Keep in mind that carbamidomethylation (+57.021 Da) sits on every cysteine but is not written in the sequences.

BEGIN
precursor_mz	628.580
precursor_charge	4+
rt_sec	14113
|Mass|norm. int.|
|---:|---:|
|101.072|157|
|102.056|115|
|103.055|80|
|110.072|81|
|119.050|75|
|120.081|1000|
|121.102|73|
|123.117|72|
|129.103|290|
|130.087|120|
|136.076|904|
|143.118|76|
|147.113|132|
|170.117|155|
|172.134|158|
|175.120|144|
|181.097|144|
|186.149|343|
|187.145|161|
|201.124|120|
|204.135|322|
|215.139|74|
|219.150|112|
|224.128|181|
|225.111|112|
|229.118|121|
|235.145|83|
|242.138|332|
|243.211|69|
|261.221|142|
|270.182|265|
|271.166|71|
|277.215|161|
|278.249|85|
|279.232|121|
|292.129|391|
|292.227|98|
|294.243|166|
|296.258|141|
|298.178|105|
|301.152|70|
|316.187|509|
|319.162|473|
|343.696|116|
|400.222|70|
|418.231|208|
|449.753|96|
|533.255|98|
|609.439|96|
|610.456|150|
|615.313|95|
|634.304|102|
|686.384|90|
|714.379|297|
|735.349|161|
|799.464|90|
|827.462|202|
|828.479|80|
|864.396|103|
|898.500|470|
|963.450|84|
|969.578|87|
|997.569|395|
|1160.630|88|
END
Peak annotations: 120.081 [imm. F], 136.076 [imm. Y], 319.162 [y_3], 898.500 [b_8], 997.569 [b_9], 292.129 [internal-YQ], 204.135 [y_2], 714.379 [b_6], 129.103 [y_1-H2O], 418.231 [y_4], 827.462 [b_7], 735.349 [y_7], 187.145 [a_2], 101.072 [imm. Q], 147.113 [y_1], 229.118 [internal-LD], 201.124 [internal-LD-CO], 130.087 [y_1-NH3], 102.056 [imm. E], 864.396 [y_8], 634.304 [y_6], 533.255 [y_5], 449.753 [b_8^2], 615.313 [b_5], 686.384 [a_6], 799.464 [a_7], 1160.630 [b_10], 969.578 [a_9], 215.139 [b_2], 400.222 [y_4-H2O], 301.152 [y_3-H2O]
Candidate: TLDREVIAVYQLFVETTDVN(deam)GK
Reliability: high, 99%
Also possible: none
Calculated mass: 2510.2904 Da | Intensity explained: 60% | Bond coverage: 15 of 21 | Source protein: Cadherin-13 (CDH13, P55290) | Residues: 202-223 | Protein's organism: Homo sapiens | Precursor neutral mass: 2510.291 Da | Stretches of unproven order: T1-L2, D3-E5, Q11-V14

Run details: Taxonomy: Homo sapiens. Conditions of this sample: strain: HUVEC (primary human umbilical vein endothelial cells); material: endothelial cells; treatment: interleukin 1-beta; extract: cytoplasmic fraction; method: Q Exactive, data-dependent acquisition, label-free. Proteolysis was carried out with trypsin. The technique used to fragment the peptides was HCD.